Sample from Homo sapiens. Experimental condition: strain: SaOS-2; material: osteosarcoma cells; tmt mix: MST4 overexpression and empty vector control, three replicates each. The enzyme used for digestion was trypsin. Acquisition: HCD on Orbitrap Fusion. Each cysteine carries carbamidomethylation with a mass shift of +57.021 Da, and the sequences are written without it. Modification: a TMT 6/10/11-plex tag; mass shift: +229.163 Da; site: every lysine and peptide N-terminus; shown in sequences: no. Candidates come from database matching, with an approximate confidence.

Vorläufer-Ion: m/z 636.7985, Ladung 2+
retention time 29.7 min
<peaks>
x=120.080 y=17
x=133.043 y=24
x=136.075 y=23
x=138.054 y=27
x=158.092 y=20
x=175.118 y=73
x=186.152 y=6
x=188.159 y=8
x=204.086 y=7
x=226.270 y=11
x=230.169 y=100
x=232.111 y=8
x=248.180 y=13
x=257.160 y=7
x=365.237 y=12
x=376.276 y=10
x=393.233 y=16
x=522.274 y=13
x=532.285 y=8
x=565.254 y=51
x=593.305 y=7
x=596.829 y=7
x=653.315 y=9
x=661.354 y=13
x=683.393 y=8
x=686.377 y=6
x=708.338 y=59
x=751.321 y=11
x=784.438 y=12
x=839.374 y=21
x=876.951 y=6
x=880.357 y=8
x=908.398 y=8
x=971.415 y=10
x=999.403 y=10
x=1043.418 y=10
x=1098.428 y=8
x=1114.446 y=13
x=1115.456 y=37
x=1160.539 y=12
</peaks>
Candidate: YEADMCVR
Posterior probability: 0.99
Could also be: -
Mods: only the fixed ones
Formula: C50[13C]4H86N13[15N]O17S2
Precursor mass error: -1.3 ppm
Explained intensity: 64%
Source protein: 1-acyl-sn-glycerol-3-phosphate acyltransferase gamma (AGPAT3, Q9NRZ7)
Stretches of unproven order: none
Fragment ions: immonium C(cam) 133.043, immonium Y 136.075, y1-NH3+ 158.092, y1+ 175.118, cleaved tag 230.169, y2-NH3+ 257.160, a1+ 365.237, b1+ 393.233, b2+ 522.274, y4+ 565.254, b3+ 593.305, b4+ 708.338, y6+ 751.321, b5+ 839.374, y7+ 880.357, a6+ 971.415, b6+ 999.403